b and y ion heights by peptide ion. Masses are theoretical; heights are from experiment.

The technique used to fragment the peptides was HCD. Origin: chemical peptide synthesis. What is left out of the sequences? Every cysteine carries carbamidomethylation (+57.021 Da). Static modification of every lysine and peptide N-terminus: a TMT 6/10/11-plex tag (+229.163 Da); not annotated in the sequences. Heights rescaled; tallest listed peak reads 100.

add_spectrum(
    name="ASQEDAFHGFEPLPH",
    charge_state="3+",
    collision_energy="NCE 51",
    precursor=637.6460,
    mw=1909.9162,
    mz_values=[978.473,933.458,831.405,760.367,645.341,586.780,558.270,516.298,388.239,301.207,253.130,156.077],
    intensity_values=[15,1,33,77,12,4,3,18,17,21,28,100],
    annotation=["b7","y8","b6","b5","b4","b9^2+","b8^2+","b3","b2","b1","y2","y1"]
)

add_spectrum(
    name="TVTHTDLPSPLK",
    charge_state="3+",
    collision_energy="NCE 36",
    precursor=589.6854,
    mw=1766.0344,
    mz_values=[997.552,884.468,883.581,770.497,696.390,673.445,668.393,586.413,547.806,531.334,499.279,489.360,442.737,430.286,385.224,376.276,337.226,334.700,331.218,293.710],
    intensity_values=[4,12,1,34,1,15,5,41,3,17,11,10,100,4,9,27,3,13,2,18],
    annotation=["b7","b6","y6","y5","b11^2+","y4","b4","y3","b8^2+","b3","b7^2+","y2","b6^2+","b2","b5^2+","y1","y4^2+","b4^2+","b1","y3^2+"]
)

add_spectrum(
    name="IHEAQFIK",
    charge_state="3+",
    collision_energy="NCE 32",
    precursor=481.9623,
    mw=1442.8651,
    mz_values=[964.567,955.520,835.524,808.451,764.487,680.393,636.428,609.356,489.360,480.313,478.264,404.729,376.276,343.254,340.700,318.718,305.182,245.184,240.660],
    intensity_values=[1,4,5,15,13,40,64,25,78,47,9,65,100,19,51,1,68,4,26],
    annotation=["y6","b6","y5","b5","y4","b4","y3","b3","y2","b2","b6^2+","b5^2+","y1","b1","b4^2+","y3^2+","b3^2+","y2^2+","b2^2+"]
)

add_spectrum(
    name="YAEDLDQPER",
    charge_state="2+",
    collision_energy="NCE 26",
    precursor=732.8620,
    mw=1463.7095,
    mz_values=[1290.605,1072.491,1064.510,1001.453,936.451,872.411,821.424,757.384,708.340,593.313,529.273,464.271,401.214,393.234,175.119],
    intensity_values=[9,10,18,4,98,5,4,29,36,7,100,5,8,10,16],
    annotation=["b9","y9","b7","y8","b6","y7","b5","y6","b4","b3","y4","b2","y3","b1","y1"]
)

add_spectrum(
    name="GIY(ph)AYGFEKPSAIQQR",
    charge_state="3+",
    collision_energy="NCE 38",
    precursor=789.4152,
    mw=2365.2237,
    mz_values=[1489.832,1210.538,1156.700,1096.563,1081.496,1040.527,1032.534,983.985,968.505,934.427,877.406,876.444,862.470,826.952,799.442,784.402,745.420,716.909,714.343,702.389,643.375,643.305,615.357,578.854,544.320,431.236,400.276,400.225,303.178,287.192,175.119],
    intensity_values=[4,11,8,17,7,4,8,7,12,20,16,6,15,15,100,56,21,10,25,9,9,8,7,44,9,18,35,5,12,43,56],
    annotation=["y11","b8","y8","b15^2+","b7","y15^2+","b14^2+","y14^2+","b13^2+","b6","b5","b11^2+","y13^2+","y12^2+","y7","b9^2+","y11^2+","y10^2+","b4","y6","y9^2+","b3","y5","y8^2+","y4","y3","b2","y7^2+","y2","b1","y1"]
)